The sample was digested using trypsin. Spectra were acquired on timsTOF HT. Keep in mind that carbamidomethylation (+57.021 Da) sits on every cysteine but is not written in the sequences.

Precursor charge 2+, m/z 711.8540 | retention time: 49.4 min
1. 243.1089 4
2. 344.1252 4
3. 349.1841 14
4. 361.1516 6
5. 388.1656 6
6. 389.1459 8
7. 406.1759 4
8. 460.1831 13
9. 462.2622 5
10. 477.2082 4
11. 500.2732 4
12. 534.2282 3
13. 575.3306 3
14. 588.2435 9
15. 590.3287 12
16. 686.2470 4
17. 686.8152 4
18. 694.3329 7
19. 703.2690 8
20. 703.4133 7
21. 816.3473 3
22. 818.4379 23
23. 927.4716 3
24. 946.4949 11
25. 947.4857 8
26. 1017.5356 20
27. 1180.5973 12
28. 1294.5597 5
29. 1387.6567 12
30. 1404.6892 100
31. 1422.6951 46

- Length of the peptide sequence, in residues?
  It contains 12 residues.

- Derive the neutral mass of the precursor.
  1421.693 Da, found by subtracting 1.00728 from the m/z and multiplying the difference by 2.

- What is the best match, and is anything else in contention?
  * QNYAQDLQISSR (firm)

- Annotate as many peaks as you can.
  {"y3": 349.1841, "y4": 462.2622, "y5": 590.3287, "y6": 703.4133, "y7": 818.4379, "y8": 946.4949, "y9": 1017.5356, "y10": 1180.5973, "b2": 243.1089, "b3": 406.1759, "b4": 477.2082, "b3-H2O": 388.1656, "b3-NH3": 389.1459, "b4-NH3": 460.1831, "b5-NH3": 588.2435, "b6-NH3": 703.2690, "b7-NH3": 816.3473, "prec": 1422.6951}

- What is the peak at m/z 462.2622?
  At m/z 462.2622 the ion is y4, which denotes the last 4 residues (ISSR), charge 1+.

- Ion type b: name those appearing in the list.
  b2, b3 and b4.